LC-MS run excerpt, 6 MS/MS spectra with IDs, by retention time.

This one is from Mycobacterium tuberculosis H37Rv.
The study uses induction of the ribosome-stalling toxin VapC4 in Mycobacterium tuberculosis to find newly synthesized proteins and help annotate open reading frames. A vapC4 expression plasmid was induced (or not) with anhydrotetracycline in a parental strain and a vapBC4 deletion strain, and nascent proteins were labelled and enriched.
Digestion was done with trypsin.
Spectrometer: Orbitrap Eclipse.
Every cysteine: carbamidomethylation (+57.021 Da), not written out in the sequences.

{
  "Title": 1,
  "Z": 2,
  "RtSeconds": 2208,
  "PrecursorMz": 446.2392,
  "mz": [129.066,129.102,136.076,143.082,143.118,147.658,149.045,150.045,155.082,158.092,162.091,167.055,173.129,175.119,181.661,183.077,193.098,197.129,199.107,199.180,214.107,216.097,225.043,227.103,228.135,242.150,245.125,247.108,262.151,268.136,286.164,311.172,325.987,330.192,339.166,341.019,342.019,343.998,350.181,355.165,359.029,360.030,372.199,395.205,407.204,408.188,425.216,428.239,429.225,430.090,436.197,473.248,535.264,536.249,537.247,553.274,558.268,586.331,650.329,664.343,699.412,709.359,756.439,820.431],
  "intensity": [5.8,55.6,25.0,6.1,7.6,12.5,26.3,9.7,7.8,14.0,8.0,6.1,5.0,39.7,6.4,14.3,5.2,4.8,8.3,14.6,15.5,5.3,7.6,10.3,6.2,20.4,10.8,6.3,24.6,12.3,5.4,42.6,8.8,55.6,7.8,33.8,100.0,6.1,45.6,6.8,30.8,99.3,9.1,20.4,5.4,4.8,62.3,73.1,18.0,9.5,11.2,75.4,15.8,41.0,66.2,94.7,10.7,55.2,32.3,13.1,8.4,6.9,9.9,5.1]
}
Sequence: AGLITNM[Oxidation]R, probable
Modified residues: oxidation on M7
Mass error: -0.6 ppm
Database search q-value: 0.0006
Measured neutral mass: 890.464 Da
Ions assigned: 129.066 b2; 158.092 y1-NH3; 175.119 y1; 242.150 b3; 372.199 y3-CH4SO; 436.197 y3; 473.248 y4-CH4SO; 537.247 y4; 586.331 y5-CH4SO; 650.329 y5; 699.412 y6-CH4SO; 756.439 y7-CH4SO; 820.431 y7

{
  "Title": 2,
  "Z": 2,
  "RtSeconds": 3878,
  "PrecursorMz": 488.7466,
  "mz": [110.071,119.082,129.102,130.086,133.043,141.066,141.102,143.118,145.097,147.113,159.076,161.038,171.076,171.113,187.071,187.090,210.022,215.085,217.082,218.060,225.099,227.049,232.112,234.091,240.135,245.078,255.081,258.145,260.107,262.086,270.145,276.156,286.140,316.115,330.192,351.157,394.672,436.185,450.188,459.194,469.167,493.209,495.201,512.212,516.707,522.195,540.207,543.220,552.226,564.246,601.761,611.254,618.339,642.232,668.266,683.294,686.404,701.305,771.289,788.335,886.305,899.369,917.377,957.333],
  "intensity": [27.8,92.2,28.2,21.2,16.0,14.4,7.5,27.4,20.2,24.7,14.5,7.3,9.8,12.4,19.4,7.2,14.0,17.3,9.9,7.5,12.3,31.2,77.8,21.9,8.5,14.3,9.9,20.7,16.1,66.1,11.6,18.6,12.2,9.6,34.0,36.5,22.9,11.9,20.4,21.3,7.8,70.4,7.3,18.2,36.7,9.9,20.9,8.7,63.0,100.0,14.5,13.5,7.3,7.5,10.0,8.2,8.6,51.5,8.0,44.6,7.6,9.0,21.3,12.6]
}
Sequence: ASAEQFAPR, probable
Modified residues: none
Mass error: +1.3 ppm
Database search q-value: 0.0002
Measured neutral mass: 975.479 Da
Ions assigned: 141.066 b2-H2O; 159.076 b2; 618.339 y5
Probably co-isolated: TCVADESHAGCEK, charge 3, m/z 488.53; its peaks: 147.113 y1; 262.086 b2; 276.156 y2; 436.185 y3; 493.209 y4; 564.246 y5; 701.305 y6; 788.335 y7; 917.377 y8

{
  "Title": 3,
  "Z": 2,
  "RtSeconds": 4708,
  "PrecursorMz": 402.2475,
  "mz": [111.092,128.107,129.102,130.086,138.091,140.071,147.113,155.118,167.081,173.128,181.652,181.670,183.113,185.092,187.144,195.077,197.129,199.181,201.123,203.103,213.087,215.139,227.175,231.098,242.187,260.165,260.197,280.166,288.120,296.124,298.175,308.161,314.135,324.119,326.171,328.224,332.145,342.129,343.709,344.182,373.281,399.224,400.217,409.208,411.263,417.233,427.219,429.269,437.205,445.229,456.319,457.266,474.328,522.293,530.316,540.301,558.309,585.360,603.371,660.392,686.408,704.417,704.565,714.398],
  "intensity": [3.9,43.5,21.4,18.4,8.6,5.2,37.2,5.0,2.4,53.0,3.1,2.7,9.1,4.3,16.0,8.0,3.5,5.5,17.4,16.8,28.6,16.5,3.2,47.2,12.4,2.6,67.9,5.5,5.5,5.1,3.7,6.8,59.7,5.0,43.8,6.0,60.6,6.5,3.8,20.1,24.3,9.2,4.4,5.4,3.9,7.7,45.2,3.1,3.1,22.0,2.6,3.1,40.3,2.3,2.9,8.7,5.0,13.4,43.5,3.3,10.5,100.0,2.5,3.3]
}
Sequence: VTETLLK, confident
Modified residues: none
Mass error: +0.5 ppm
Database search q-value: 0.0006
Measured neutral mass: 802.480 Da
Ions assigned: 129.102 y1-H2O; 130.086 y1-NH3; 147.113 y1; 173.128 a2; 183.113 b2-H2O; 187.144 internal TL-CO; 197.129 internal TL-H2O; 199.181 internal LL-CO; 201.123 b2; 203.103 internal TE-CO; 213.087 internal TE-H2O; 215.139 internal TL; 227.175 internal LL; 231.098 internal TE; 242.187 y2-H2O; 260.197 y2; 314.135 internal TET-H2O; 326.171 internal ETL-H2O; 328.224 internal TLL; 332.145 internal TET; 343.709 y6-H2O²⁺; 344.182 internal ETL; 373.281 y3; 445.229 internal TETL; 456.319 y4-H2O; 457.266 internal ETLL; 474.328 y4; 585.360 y5-H2O; 603.371 y5; 686.408 y6-H2O; 704.417 y6

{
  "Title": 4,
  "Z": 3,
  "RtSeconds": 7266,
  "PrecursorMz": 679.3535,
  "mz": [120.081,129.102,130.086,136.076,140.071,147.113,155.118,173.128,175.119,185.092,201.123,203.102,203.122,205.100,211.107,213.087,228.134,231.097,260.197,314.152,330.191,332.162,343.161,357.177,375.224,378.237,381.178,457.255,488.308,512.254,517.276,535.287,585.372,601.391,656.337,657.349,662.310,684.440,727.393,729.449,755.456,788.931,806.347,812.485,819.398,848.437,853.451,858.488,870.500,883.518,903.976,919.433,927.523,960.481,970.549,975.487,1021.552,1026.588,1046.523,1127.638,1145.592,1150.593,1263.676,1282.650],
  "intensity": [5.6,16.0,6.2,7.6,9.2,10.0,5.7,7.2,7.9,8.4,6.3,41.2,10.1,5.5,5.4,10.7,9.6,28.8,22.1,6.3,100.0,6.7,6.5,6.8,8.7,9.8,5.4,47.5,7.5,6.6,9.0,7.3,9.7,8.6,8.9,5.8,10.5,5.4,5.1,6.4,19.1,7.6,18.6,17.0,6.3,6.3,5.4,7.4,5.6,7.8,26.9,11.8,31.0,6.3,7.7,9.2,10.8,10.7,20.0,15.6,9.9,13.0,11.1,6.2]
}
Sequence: VQDIQVAHVAGVEEVWTR, probable
Modified residues: none
Mass error: -4.9 ppm
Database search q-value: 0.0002
Measured neutral mass: 2035.039 Da
Ions assigned: 175.119 y1; 211.107 b2-NH3; 228.134 b2; 343.161 b3; 819.398 y6; 960.481 y17-NH3²⁺; 975.487 y8; 1046.523 y9; 1145.592 y10; 1282.650 y11
Probably co-isolated: TETEGQKLEYEQLLDIK, charge 3, m/z 679.69; its peaks: 147.113 y1; 231.097 b2; 260.197 y2; 375.224 y3; 488.308 y4; 601.391 y5; 729.449 y6; 858.488 y7; 1021.552 y8; 1150.593 y9; 1263.676 y10

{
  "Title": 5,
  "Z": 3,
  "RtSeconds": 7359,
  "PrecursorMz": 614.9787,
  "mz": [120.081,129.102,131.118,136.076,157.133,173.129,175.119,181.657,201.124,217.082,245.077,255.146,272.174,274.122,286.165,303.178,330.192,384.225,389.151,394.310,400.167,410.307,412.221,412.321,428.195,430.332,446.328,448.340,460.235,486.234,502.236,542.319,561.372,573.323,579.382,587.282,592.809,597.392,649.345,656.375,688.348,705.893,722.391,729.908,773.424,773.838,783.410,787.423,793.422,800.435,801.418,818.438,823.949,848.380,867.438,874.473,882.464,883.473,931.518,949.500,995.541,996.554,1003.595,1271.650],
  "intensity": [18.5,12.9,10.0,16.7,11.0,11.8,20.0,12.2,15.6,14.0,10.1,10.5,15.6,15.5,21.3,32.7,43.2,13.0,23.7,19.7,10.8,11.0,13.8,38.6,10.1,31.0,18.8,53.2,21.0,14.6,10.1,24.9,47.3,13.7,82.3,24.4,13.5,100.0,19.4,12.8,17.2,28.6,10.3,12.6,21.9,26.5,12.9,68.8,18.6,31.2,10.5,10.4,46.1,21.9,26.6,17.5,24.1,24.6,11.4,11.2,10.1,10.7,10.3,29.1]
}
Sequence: DEATRPLVICDLGMPR, probable
Modified residues: only the fixed ones
Mass error: +0.8 ppm
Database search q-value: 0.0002
Measured neutral mass: 1841.914 Da
Ions assigned: 175.119 y1; 217.082 a2; 245.077 b2; 255.146 y2-NH3; 272.174 y2; 460.235 y4; 573.323 y5; 688.348 y6; 783.410 b7; 848.380 y7; 882.464 b8; 883.473 b8 isotope; 995.541 b9

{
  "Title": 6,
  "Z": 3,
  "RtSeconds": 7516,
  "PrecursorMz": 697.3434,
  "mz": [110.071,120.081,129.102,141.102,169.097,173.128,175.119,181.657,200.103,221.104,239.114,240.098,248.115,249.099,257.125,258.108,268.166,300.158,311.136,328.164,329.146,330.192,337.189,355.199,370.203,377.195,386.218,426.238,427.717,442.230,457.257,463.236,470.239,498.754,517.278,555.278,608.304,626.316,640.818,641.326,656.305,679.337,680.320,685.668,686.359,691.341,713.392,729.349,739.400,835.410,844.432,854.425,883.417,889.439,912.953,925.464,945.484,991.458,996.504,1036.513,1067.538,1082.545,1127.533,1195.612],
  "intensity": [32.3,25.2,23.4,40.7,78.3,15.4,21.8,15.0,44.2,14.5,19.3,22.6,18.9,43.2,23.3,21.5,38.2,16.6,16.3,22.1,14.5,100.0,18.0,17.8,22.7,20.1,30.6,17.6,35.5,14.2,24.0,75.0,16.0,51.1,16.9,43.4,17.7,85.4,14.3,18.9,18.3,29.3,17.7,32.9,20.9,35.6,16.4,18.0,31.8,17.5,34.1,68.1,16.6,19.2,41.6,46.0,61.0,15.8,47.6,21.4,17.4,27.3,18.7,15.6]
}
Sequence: QHGVTDEQLHTMLVDNPR, probable
Modified residues: none
Mass error: +3.5 ppm
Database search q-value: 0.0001
Measured neutral mass: 2089.008 Da
Ions assigned: 110.071 imm(H); 175.119 y1; 248.115 b2-H2O; 249.099 b2-NH3; 311.136 b6-NH3²⁺; 329.146 internal VDN; 386.218 y3; 442.230 internal LVDN; 680.320 b12-H2O²⁺; 691.341 prec-H2O³⁺; 713.392 y6; 844.432 y7; 912.953 y16²⁺; 945.484 y8; 991.458 b9-NH3; 1082.545 y9; 1127.533 b10-H2O; 1195.612 y10